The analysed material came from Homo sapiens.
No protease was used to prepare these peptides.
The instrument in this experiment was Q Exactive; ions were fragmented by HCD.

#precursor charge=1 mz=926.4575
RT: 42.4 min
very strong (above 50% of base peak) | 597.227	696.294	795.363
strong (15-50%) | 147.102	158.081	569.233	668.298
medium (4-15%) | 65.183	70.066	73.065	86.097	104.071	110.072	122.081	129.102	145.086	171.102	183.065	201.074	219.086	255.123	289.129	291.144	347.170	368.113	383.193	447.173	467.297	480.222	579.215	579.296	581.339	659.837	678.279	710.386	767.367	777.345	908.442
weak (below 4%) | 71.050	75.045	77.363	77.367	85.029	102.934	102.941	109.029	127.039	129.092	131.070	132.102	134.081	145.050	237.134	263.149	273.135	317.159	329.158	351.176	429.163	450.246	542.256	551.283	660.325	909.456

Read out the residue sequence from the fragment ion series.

The neutral mass of the precursor (m/z 926.4575, 1+) is 925.450 Da.

y ladder, read from the C-terminal end, beginning with water plus a proton (19.018):
y1 132.102: +113.084 = L/I
y? 467.297: +335.195 = an open gap
y? 581.339: +114.042 = possibly N, or G + G
y? 710.386: +129.047 = E
From the final y ion to the whole peptide (MH+): 216.07 = possibly D + T, or E + S

b ladder, read from the N-terminal end, beginning with a proton (1.007):
b? 597.227: +596.220 = an open gap
b? 696.294: +99.067 = V
b? 795.363: +99.069 = V
From the last b ion to the whole peptide (MH+, less water): 113.08 = L/I

The complement of y 467.297 lies 137.06 from b 597.227: H

The steps fix <gap 216.07>E<gap 114.042>HVVL, where a mass stands for residues that they leave open. L is written for L/I.

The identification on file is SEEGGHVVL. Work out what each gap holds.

SE weighs 216.075, for the gap of 216.07.
GG weighs 114.043, for the gap of 114.042.
Total: 925.451 Da calculated, 925.450 Da from the precursor.

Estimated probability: 95%
Peak assignments:
86.097,immonium L/I
110.072,immonium H
132.102,y1+
237.134,internal HV
351.176,internal GGHV
467.297,y4+
569.233,a6+
579.215,b6-H2O+
581.339,y6+
597.227,b6+
668.298,a7+
678.279,b7-H2O+
696.294,b7+
710.386,y7+
767.367,a8+
777.345,b8-H2O+
795.363,b8+
908.442,parent-H2O+